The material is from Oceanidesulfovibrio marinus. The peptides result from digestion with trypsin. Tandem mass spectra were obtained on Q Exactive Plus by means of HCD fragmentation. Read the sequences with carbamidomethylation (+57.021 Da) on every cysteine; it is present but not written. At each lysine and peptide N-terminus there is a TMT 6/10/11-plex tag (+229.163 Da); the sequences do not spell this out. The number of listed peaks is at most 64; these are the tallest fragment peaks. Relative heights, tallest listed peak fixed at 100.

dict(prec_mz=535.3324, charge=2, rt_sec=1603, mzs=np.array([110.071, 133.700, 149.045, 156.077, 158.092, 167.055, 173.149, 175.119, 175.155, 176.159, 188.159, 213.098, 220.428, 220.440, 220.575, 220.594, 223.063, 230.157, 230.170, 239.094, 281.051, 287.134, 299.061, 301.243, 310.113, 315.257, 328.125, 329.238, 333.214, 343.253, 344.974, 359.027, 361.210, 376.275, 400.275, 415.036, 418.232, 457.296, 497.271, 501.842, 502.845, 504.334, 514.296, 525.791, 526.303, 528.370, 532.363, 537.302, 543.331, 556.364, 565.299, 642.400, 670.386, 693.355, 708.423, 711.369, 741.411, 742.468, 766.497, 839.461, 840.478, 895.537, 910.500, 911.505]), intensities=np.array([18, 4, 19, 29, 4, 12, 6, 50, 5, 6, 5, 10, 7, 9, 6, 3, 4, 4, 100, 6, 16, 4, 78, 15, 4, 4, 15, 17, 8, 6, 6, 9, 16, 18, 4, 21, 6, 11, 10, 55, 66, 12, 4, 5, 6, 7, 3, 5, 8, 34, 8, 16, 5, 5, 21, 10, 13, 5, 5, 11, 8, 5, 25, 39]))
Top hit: VAGVPLER (confidence 99%)
Elemental formula: C45[13C]4H85N12[15N]O13; Precursor error: +0.8 ppm; Bond coverage: 6 of 7; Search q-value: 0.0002; Protein match: Alanine--tRNA ligase (alaS, A0ABX6NMT4); Position in protein: 145-152; Residues the ladder does not order: P5-L6
Peak labels:
- whole tag, 230.170
- y1, 175.119
- b4, 556.364
- b1, 329.238
- a1, 301.243
- b3, 457.296
- y4-17, 497.271
- a4, 528.370
- b7, 895.537
- y6, 670.386
- b6, 766.497
- b2, 400.275
- y2-17, 287.134
- y4, 514.296
- y1-17, 158.092